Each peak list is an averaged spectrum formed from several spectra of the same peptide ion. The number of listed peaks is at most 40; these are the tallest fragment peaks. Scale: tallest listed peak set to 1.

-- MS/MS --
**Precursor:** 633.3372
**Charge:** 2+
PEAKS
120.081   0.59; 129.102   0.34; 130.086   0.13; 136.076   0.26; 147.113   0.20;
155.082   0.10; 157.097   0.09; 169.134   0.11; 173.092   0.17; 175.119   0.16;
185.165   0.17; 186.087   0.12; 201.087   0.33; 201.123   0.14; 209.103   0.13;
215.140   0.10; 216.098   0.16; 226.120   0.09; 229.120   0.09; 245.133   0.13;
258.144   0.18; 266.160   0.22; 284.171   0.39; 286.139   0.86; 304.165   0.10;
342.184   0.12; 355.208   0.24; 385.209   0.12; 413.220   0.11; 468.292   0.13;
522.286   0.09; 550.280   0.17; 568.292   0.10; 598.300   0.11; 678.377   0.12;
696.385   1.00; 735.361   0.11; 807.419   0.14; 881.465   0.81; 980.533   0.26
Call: GDIVGQPMLAHK (99%)
Modified residues: none; Theoretical neutral mass: 1264.6598 Da; Matched intensity: 69%; Backbone bonds with an ion: 7 of 11; Residues the ladder does not order: G1-I3, G5-Q6, P7-M8
Assignments:
y1	147.113
y2	284.171
y3	355.208
y4	468.292
y6	696.385
y8	881.465
y9	980.533
b3	286.139
b4	385.209
y1-H2O	129.102
y1-NH3	130.086
y2-H2O	266.160
y7-NH3	807.419
a3	258.144
int VG	157.097
int GQ	186.087
int DI-CO	201.123
int AH	209.103
int QP	226.120
int DI	229.120
int ML	245.133
int PML	342.184
int PMLA	413.220
int PMLAH	550.280

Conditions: The material is from Escherichia coli. For these spectra the fragmentation method was HCD.